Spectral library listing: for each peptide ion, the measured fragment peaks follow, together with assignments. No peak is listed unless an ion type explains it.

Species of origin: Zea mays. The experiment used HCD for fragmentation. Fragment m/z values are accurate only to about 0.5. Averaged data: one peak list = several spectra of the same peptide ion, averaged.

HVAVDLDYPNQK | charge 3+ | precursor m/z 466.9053
[486.22, 100%] y4;
[522.18, 67%] b5;
[750.31, 38%] b7;
[129.15, 27%] y1-H2O or y2-H2O^2+;
[389.14, 25%] y3;
[649.26, 22%] y5;
[275.10, 18%] y2;
[635.28, 13%] b6
ID confidence: high